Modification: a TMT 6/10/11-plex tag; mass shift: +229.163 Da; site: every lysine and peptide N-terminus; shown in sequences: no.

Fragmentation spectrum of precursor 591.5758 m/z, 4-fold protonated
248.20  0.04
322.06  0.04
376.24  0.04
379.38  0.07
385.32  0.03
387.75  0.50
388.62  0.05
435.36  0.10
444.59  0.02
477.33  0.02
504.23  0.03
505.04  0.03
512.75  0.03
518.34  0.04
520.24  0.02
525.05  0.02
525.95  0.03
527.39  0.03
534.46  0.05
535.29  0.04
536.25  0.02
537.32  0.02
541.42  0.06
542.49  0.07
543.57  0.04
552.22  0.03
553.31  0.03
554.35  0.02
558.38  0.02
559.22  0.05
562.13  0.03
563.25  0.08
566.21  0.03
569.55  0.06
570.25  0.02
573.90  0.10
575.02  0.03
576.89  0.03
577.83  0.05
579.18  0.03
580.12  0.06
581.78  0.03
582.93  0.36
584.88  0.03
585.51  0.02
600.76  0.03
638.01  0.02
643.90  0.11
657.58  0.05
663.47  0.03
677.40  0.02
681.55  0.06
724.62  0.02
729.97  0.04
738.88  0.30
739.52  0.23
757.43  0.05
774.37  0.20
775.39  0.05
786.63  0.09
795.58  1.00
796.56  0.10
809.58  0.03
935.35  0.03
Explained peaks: 322.06: y2 +FR; 435.36: y3 +L; 563.25: y4 +Q; 677.40: y5 +N; 774.37: y6 +P; 387.75: y6(2+); 558.38: b3 +EAQ; 738.88: b11(2+); 795.58: b12(2+) +L; 786.63: b12-H2O(2+); 775.39: y6 isotope
Candidates:
1. EAQTSFLHLGYLPNQLFR (confidence 99%)
Formula: C107[13C]4H168N27[15N]O29; Calculated mass: 2362.2637 Da; Intensity explained: 48%; Backbone bonds with an ion: 7 of 17; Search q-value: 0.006; Protein match: ATP-dependent RNA helicase DDX1 (DDX1, Q92499); Order taken from the database: E1-Q3, T4-Y11, F17-R18

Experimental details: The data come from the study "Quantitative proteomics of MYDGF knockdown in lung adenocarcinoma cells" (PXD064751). The analysed material came from Homo sapiens. The protein sample was treated with trypsin for digestion. Instrument and fragmentation method: Orbitrap Fusion Lumos, CID. Fragment tolerance: 0.5 m/z.